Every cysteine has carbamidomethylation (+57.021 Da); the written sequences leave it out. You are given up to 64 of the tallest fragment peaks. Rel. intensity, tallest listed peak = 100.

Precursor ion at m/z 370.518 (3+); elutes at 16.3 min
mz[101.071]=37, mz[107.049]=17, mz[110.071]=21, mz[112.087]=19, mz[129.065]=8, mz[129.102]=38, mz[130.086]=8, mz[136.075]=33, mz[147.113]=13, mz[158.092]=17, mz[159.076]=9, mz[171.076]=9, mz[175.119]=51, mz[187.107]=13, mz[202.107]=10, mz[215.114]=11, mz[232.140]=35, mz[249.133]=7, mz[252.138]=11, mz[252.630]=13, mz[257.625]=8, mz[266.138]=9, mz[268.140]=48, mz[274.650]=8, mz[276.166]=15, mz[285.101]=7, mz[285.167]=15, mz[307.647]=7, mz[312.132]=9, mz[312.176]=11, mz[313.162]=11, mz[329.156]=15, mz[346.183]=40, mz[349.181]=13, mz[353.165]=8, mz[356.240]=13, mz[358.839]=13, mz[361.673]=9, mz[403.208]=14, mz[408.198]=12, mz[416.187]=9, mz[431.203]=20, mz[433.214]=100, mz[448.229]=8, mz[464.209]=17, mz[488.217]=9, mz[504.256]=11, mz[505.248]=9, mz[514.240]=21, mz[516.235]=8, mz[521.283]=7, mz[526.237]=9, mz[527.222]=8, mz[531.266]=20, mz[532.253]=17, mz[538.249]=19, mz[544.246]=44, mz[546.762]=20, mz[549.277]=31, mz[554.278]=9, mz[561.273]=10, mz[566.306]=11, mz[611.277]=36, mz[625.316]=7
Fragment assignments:
* 175.119 = y1
* 232.140 = y2
* 346.183 = y3
* 433.214 = y4
* 561.273 = y5
* 285.167 = b2
* 448.229 = b3
* 549.277 = b4
* 158.092 = y1-NH3
* 215.114 = y2-NH3
* 329.156 = y3-NH3
* 416.187 = y4-NH3
* 544.246 = y5-NH3
* 268.140 = b2-NH3
* 431.203 = b3-NH3
* 531.266 = b4-H2O
* 532.253 = b4-NH3
* 266.138 = b4-H2O(2+)
* 101.071 = a1
* 521.283 = a4
* 112.087 = R-NH3 immonium
* 136.075 = Y immonium
Top hit: QRYTQSNGR
ID confidence: firm
Modified residues: none; Chemical formula: C44H72N18O16; Cleavages seen: 7 of 8; From protein: Proteasome subunit alpha type-7 (PSMA7, O14818); Location: 116-124; Observed mass: 1108.532 Da; Order not fixed by the main ion series: Q1-R2

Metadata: The sample derives from Homo sapiens. Sample details: material: cell line; strain: TYKNUCP. The peptides come from proteins digested with trypsin. Method used for fragmentation: HCD.